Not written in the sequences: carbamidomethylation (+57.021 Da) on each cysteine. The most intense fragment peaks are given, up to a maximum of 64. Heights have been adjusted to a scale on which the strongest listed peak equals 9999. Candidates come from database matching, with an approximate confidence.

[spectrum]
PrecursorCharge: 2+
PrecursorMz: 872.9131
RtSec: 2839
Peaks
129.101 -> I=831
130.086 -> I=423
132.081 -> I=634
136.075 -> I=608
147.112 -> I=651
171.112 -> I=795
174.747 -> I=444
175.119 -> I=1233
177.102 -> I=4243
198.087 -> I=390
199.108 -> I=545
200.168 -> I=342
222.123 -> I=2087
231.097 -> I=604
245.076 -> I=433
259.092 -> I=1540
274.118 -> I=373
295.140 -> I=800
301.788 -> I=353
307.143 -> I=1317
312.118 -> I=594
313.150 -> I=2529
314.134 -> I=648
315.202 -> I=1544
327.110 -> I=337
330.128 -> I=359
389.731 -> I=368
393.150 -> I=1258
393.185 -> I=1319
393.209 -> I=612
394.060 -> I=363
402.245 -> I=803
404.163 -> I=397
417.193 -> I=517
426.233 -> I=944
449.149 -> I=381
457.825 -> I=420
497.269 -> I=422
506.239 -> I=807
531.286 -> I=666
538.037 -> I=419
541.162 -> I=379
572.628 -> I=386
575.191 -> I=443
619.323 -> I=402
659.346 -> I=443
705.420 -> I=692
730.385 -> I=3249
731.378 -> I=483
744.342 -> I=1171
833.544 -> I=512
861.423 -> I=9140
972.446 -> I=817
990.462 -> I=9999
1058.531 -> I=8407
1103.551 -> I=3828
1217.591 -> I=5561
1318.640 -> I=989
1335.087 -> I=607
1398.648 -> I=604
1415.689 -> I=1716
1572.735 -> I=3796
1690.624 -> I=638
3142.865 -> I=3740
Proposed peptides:
1) EEAPTNLEMAQENLR - secure, 99%
Modified residues: none
Monoisotopic mass: 1743.8098 Da
Precursor mass error: +1.1 ppm
Bond coverage: 12 of 14
Protein match: Spectrin beta chain (A0A3Q0KNV9)
Taxon: Schistosoma mansoni
Order not fixed by the main ion series: N13-L14
Fragment annotation: 990.46 -> y8; 861.42 -> y7; 1217.59 -> y10; 1103.55 -> y9; 730.39 -> y6; 313.15 -> int(PTN); 1415.69 -> y12; 259.09 -> b2; 175.12 -> y1; 1318.64 -> y11; 426.23 -> int(PTNL); 972.45 -> y8-H2O; 402.25 -> y3; 295.14 -> int(PTN-H2O); 171.11 -> int(PT-CO); 531.29 -> y4; 231.10 -> a2; 312.12 -> b3-H2O; 199.11 -> int(PT); 659.35 -> y5; 330.13 -> b3

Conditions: The biological source of the sample is Schistosoma mansoni. Sample conditions: material: esophageal fragment of adult worm; time: adult, 45 days after mouse infection. The protease here was trypsin. Spectrometer: Q Exactive HF.